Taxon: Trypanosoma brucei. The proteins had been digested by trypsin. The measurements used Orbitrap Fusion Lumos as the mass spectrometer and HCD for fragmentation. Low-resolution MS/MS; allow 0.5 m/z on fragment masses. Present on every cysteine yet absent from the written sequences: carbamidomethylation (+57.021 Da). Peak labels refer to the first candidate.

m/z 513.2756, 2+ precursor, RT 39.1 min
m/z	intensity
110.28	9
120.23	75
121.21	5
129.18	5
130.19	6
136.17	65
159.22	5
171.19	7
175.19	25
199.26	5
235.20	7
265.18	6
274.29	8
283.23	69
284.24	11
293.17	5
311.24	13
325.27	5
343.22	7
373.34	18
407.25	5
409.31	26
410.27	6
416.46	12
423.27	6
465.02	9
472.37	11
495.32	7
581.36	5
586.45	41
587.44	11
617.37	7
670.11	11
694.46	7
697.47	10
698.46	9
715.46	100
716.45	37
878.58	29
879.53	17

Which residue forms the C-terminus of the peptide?
Arginine [R].

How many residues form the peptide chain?
It has 8 residues.

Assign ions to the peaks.
y1	175.19
y2	274.29
y3	373.34
y4	472.37
y5	586.45
y6	715.46
y7	878.58
b2	311.24
y6-H2O	697.47
b2-H2O	293.17
b3-NH3	423.27
a2	283.23
imm(Y)	136.17
y5 isotope	587.44
y6 isotope	716.45
y7 isotope	879.53

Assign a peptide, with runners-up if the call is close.
FYENVVVR (very high, 99%)

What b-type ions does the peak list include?
b2.